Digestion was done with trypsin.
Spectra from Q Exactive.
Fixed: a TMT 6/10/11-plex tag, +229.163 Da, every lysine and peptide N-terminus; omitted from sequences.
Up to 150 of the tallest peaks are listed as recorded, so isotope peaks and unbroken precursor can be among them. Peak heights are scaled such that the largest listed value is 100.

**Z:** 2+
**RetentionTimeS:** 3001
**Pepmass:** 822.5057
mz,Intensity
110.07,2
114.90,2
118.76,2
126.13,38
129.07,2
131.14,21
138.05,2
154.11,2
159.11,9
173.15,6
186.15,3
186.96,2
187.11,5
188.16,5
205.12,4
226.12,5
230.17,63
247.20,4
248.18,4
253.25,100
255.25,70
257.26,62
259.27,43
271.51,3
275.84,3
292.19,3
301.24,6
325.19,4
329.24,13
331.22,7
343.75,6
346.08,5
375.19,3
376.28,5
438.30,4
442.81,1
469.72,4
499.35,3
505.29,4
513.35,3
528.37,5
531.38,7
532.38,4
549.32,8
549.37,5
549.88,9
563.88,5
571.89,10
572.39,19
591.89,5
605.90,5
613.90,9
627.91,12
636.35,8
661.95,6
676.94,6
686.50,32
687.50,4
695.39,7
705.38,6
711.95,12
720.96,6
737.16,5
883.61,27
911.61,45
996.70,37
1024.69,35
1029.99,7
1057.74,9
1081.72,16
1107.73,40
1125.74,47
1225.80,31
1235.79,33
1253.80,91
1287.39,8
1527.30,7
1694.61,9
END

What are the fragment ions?
| m/z | ion |
|---|---|
| 205.12 | y2 +VS |
| 329.24 | b1 +V |
| 686.50 | b2 +K |
| 911.61 | b4 +PQ |
| 1024.69 | b5 +L |
| 1125.74 | b6 +T |
| 1253.80 | b7 +Q |
| 676.94 | b8++ +V |
| 187.11 | y2-H2O |
| 1107.73 | b6-H2O |
| 1235.79 | b7-H2O |
| 711.95 | b9-NH3++ |
| 301.24 | a1 |
| 883.61 | a4 |
| 996.70 | a5 |
| 1225.80 | a7 |
| 230.17 | tag ion |
| 126.13 | tag reporter |
| 131.14 | tag reporter |
| 687.50 | b2 13C |

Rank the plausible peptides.
1. VKPQLTQVSVS (99%)

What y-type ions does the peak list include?
y2.

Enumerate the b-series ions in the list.
b1, b2, b4, b5, b6, b7 and b8.